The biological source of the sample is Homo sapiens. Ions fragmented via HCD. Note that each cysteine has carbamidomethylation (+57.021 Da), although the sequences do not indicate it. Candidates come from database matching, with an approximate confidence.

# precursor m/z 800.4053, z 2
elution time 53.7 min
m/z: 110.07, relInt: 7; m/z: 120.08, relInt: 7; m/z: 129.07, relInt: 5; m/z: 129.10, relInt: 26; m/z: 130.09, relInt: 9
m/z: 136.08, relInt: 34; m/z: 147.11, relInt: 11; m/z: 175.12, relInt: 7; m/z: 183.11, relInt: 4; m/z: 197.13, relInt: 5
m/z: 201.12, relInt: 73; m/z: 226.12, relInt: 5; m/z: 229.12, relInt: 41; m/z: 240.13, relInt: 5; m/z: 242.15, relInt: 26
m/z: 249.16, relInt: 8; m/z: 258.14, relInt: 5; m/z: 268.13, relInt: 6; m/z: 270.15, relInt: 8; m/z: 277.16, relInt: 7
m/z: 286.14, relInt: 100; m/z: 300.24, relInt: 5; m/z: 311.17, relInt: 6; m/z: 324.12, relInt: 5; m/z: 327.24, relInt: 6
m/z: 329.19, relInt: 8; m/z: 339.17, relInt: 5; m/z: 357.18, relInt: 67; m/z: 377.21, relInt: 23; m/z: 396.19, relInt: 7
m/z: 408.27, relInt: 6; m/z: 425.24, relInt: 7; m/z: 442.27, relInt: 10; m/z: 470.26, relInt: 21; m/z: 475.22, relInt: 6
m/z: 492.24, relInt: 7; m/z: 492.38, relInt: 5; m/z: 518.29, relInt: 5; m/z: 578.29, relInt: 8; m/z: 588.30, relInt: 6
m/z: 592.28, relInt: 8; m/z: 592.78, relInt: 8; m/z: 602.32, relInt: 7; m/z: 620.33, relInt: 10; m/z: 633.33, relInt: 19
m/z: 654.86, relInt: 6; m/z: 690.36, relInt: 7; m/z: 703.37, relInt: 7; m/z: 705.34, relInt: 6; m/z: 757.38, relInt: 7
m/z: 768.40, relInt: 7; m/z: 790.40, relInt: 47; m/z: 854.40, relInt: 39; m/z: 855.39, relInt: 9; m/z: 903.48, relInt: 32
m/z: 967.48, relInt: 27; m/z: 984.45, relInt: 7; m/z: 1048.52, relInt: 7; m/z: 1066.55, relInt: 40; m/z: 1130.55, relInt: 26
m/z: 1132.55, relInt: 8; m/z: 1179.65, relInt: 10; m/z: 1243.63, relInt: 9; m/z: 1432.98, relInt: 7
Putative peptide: DLGALYLSM(+15.99)KDTEK
Probability correct: 0.99
Mods: oxidation on M9
Chemical formula: C69H114N16O25S
Calculated monoisotopic mass: 1598.7862 Da
Precursor mass error: +6.2 ppm
Intensity explained: 78%
Bonds covered: 10 of 13
Source protein: Pleckstrin (PLEK, P08567)
Residues: 125-138
What each peak is:
y1+ +K: 147.11
y3+ +TE: 377.21
y4+ +D: 492.24
y5+ +K: 620.33
y7+ +SM(+15.99): 854.40
y8+ +L: 967.48
y9+ +Y: 1130.55
y10+ +L: 1243.63
b2+ +DL: 229.12
b3+ +G: 286.14
b4+ +A: 357.18
b5+ +L: 470.26
b6+ +Y: 633.33
y1-H2O+: 129.10
y1-NH3+: 130.09
y5-H2O+: 602.32
y6-CH4SO+: 703.37
y7-CH4SO+: 790.40
y8-CH4SO+: 903.48
y9-CH4SO+: 1066.55
b3-H2O+: 268.13
b4-H2O+: 339.17
a2+: 201.12
a3+: 258.14
a4+: 329.19
a5+: 442.27
int. GA: 129.07
int. LGA: 242.15
int. LY-CO: 249.16
int. LY: 277.16
imm(Y): 136.08